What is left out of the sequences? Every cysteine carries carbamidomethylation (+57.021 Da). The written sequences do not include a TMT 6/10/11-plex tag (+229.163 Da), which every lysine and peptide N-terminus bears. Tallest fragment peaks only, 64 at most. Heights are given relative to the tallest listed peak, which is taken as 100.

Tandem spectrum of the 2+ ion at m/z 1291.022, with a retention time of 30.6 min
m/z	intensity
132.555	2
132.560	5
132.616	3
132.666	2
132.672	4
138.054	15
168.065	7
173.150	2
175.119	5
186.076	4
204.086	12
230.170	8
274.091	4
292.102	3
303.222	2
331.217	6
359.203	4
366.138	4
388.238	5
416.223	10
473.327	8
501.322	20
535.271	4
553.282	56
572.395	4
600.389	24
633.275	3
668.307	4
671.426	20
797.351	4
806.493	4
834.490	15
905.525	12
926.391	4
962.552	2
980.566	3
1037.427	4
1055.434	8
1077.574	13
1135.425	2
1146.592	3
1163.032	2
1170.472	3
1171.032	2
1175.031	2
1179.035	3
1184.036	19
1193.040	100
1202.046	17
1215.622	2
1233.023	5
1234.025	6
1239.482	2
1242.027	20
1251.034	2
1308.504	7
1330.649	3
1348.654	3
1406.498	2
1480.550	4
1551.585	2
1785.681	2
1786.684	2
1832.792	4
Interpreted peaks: 175.12: y1, 359.20: y3, 416.22: y4, 553.28: y5, 668.31: y6, 797.35: y7, 926.39: y8, 1055.43: y9, 1170.47: y10, 331.22: b1, 388.24: b2, 501.32: b3, 600.39: b4, 671.43: b5, 834.49: b6, 905.53: b7, 962.55: b8, 1077.57: b9, 535.27: y5-H2O, 1037.43: y9-H2O, 1239.48: y11-H3PO4, 1146.59: b10-H3PO4, 303.22: a1, 473.33: a3, 572.40: a4, 806.49: a6, 1242.03: parent-H3PO4²⁺, 230.17: tag ion
Rank 1: TGLVAYAGDS(+79.97)S(+79.97)DEEEDHGPSR
Certainty: 0.99
Mods: phosphorylation on S10 and phosphorylation on S11; Molecular formula: C97[13C]4H156N27[15N]O47P2; Theoretical neutral mass: 2580.0257 Da; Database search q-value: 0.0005; Protein match: KH homology domain-containing protein 4 (khdc4, Q6NZ18); Position in protein: 505-525; Precursor neutral mass: 2580.029 Da; Residues whose order the peaks leave open: P19-S20

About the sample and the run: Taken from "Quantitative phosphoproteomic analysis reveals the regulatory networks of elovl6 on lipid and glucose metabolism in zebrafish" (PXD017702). Organism(s): Danio rerio. The protease used was trypsin. Acquisition details: instrument Q Exactive Plus, fragmentation HCD.